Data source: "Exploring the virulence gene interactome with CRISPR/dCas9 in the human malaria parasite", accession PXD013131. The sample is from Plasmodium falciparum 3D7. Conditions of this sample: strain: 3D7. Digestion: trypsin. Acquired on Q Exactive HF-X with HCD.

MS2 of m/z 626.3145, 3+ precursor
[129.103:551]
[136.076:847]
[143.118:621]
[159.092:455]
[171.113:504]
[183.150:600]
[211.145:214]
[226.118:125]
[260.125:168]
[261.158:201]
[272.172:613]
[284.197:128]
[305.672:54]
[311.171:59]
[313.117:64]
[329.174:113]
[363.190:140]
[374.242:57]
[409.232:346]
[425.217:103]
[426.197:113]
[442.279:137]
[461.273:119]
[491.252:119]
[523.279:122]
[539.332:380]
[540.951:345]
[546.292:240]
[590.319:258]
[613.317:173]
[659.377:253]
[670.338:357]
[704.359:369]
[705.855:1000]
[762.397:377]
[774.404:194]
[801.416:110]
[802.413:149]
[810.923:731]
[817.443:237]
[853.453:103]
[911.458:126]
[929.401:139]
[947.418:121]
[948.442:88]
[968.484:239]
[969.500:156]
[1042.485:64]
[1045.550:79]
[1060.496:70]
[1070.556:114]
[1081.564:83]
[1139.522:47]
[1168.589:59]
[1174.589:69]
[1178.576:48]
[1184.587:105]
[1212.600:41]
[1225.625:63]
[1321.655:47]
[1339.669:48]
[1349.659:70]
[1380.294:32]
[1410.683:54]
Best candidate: EAKNPYEDLLNESINK (confidence 99%)
Molecular formula: C81H129N21O30 | Calculated mass: 1875.9214 Da | Error: +0.1 ppm | Share of listed intensity explained: 28% | Bonds covered: 9 of 15 | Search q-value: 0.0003 | From protein: Erythrocyte membrane-associated antigen (PF3D7_0703500, Q8IC35) | Position in protein: 1752-1767 | Taxon: Plasmodium falciparum | Precursor neutral mass: 1875.922 Da | Residues whose order the peaks leave open: E1-Y6, N15-K16
Fragment annotation: 129.10 = y1-H2O, 136.08 = imm(Y), 261.16 = y2, 311.17 = b3-H2O, 374.24 = y3, 409.23 = y7^2, 425.22 = b4-H2O, 426.20 = b4-NH3, 461.27 = y4, 523.28 = y9^2, 590.32 = y5, 704.36 = y6, 817.44 = y7, 929.40 = b8-H2O, 947.42 = b8, 1042.49 = b9-H2O, 1045.55 = y9, 1060.50 = b9, 1174.59 = y10